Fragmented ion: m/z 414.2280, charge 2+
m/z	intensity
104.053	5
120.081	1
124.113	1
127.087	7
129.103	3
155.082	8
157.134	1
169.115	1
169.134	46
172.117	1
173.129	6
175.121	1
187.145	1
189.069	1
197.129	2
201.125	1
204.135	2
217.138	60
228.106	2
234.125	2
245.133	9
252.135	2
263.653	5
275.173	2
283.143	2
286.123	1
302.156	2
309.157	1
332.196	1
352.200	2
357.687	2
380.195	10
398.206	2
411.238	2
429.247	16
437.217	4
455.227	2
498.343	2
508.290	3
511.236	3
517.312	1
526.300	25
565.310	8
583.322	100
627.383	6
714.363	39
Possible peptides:
1) IMGPPGAGK, 99%
Formula: C36H62N10O10S; Mass error: +5.2 ppm; Matched intensity: 75%; Cleavages seen: 7 of 8; Measured neutral mass: 826.441 Da; Specificity: one end was not made by the enzyme; Residues whose order the peaks leave open: G8-K9
Identified fragments: y7 583.322; a2 217.138; y8 714.363; y6 526.300; y5 429.247; internal PPGAG 380.195; b2 245.133; internal GP 155.082; internal GP-CO 127.087; y6++ 263.653; Imm-M 104.053; y1-H2O 129.103; b3 302.156; y3 275.173; internal GPP 252.135; y2 204.135; y8++ 357.687; internal PGAG 283.143; internal MG 189.069; y4 332.196; internal GPPG 309.157; internal MGP 286.123

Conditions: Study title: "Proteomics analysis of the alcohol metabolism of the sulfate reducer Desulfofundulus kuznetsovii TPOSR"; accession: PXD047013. Species: Desulfofundulus sp. TPOSR. Cell pellets sonicated in Tris-HCl, reduced (DTT), denatured (urea), alkylated (acrylamide), protein aggregation capture on magnetic beads, trypsin digestion, C8 cleanup; nanoLC C18 50 min gradient, Orbitrap Exploris 480 MS/MS, label-free quantification. Conditions of this sample: strain: TPOSR (DSM 110707); genome: GCF_011393055.1; material: cells; treatment: lactate (20 mM) as electron donor; time: mid-exponential phase. The protein sample was treated with trypsin for digestion. These are HCD spectra acquired on Orbitrap Exploris 480.